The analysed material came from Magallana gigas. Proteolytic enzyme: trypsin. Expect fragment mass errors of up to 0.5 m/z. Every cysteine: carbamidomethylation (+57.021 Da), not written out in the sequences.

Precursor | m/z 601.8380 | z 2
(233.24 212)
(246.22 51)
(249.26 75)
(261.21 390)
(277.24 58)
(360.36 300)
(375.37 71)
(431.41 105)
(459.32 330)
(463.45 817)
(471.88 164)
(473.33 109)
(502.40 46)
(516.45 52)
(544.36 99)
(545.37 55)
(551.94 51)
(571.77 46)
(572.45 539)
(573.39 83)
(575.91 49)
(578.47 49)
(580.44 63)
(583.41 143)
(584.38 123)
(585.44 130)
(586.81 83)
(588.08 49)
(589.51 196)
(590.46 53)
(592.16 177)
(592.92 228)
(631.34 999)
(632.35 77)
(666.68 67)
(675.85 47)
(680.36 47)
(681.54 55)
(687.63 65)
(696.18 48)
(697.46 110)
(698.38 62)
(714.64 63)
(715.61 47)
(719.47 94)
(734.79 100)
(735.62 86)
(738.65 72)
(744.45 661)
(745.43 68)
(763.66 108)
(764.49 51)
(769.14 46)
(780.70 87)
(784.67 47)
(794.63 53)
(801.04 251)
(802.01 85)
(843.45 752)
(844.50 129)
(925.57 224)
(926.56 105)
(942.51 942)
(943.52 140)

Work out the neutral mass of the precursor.
Computed: 1201.661 Da. Method: (m/z − 1.00728) × 2.

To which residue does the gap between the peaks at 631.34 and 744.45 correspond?
The gap amounts to 113.11; the matching residue is leucine or isoleucine (L/I) at residue mass 113.08.

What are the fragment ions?
631.34 y5+, 744.45 y6+ +I, 843.45 y7+ +V, 942.51 y8+ +V, 471.88 y8++, 261.21 b2+ +LF, 360.36 b3+ +V, 459.32 b4+ +V, 572.45 b5+ +I, 925.57 y8-NH3+, 233.24 a2+, 431.41 a4+, 592.92 p-H2O++, 573.39 b5+ 13C, 632.35 y5+ 13C, 745.43 y6+ 13C, 844.50 y7+ 13C, 926.56 y8-NH3+ 13C, 943.52 y8+ 13C

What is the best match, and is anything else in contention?
LFVVIPEEEK (secure, 99%)